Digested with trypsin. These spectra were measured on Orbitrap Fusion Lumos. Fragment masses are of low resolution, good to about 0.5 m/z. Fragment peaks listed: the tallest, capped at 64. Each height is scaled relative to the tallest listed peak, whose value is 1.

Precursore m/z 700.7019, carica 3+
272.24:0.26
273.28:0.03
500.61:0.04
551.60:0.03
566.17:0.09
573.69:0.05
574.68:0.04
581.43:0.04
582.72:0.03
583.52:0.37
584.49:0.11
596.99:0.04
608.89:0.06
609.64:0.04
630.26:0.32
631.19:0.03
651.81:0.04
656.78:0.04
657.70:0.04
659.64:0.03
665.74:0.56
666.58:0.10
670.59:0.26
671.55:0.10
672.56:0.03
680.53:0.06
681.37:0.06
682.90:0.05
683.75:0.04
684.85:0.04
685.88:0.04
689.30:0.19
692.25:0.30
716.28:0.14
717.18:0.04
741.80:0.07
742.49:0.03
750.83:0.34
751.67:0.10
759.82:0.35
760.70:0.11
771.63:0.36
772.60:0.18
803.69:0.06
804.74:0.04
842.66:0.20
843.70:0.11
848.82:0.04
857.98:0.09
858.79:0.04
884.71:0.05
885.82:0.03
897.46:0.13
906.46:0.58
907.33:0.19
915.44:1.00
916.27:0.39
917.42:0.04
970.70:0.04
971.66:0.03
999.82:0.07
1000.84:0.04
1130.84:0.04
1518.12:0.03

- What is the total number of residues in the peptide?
  Residues: 19.

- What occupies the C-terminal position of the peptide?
  Residue: arginine (R).

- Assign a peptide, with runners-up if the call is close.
  IAGRPLYLDMQATSPVDPR
Assignment confidence: 0.99

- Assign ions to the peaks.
  272.24 y(2); 500.61 b(9)^2+; 551.60 y(10)^2+; 566.17 b(10)^2+; 583.52 y(5); 584.49 y(5) M+1; 608.89 y(11)^2+; 630.26 b(11)^2+; 665.74 y(12)^2+ or b(12)^2+; 670.59 y(6); 671.55 y(6) M+1; 716.28 b(13)^2+; 750.83 b(14)-H2O^2+; 759.82 b(14)^2+; 771.63 y(7) or b(7); 803.69 y(14)^2+; 842.66 y(8); 843.70 y(8) M+1; 884.71 b(8); 885.82 b(8) M+1; 915.44 b(17)^2+; 970.70 y(9); 999.82 b(9); 1000.84 b(9) M+1; 1130.84 b(10)

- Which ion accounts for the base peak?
  m/z 915.44 is labelled b(17)^2+, which refers to the first 17 residues (IAGRPLYLDMQATSPVD), charge 2+.